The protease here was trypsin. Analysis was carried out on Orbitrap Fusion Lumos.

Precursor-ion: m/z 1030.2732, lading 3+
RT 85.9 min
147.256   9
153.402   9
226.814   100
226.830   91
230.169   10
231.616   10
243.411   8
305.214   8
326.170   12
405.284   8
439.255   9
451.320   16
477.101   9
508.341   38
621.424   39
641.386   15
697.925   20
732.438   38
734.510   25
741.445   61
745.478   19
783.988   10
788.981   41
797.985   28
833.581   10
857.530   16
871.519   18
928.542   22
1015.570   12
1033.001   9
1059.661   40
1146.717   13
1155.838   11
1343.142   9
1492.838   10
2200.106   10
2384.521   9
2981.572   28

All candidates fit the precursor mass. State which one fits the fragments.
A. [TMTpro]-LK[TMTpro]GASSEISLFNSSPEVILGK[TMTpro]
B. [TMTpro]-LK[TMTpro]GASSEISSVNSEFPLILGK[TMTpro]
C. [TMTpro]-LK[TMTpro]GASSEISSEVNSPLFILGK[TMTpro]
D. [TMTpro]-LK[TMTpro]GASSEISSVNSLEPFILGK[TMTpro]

Answer: A
Ion types: b and y; matched: 13 for A, 7 for B, 7 for C and 7 for D.

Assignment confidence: secure
Identified fragments: 305.214 [cleaved tag], 326.170 [PEV internal], 439.255 [PEVI internal], 451.320 [y1], 508.341 [y2], 621.424 [y3], 641.386 [b7++], 697.925 [b8++], 732.438 [b9-H2O++], 734.510 [y4], 741.445 [b9++], 788.981 [b10-H2O++], 797.985 [b10++], 833.581 [y5], 871.519 [b11++], 928.542 [b12++], 1015.570 [b14++], 1059.661 [y7]